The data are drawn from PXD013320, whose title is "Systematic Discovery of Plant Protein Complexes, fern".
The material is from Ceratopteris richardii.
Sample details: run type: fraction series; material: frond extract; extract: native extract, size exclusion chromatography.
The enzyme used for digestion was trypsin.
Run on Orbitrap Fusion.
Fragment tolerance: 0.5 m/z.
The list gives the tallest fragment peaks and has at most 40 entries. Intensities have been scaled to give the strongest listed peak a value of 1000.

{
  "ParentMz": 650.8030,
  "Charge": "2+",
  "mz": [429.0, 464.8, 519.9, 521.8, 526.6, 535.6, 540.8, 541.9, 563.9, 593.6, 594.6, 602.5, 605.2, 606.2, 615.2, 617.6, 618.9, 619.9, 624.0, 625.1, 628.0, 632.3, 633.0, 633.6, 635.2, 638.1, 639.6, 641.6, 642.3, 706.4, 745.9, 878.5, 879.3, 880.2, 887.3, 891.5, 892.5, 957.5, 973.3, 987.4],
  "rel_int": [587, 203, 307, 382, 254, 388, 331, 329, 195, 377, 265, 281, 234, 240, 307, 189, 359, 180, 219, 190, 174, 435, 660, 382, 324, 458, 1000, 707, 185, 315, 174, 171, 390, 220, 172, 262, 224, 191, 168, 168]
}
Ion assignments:
| m/z | ion |
|---|---|
| 641.6 | p-H2O 2+ |
| 635.2 | y7 |
| 706.4 | y8 |
| 519.9 | y12 2+ |
| 891.5 | y11 |
Peptide: FDM[Oxidation]GGAAAAFGAAK
Reliability: fairly high, 90%
Modified residues: oxidation on M3 | Theoretical neutral mass: 1299.5918 Da | Precursor mass error: -0.2 ppm | Matched intensity: 15% | Cleavages seen: 4 of 13 | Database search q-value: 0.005 | Protein: Cytosol aminopeptidase domain-containing protein (KP509_25G052500, A0A8T2RS95) | Species: Ceratopteris richardii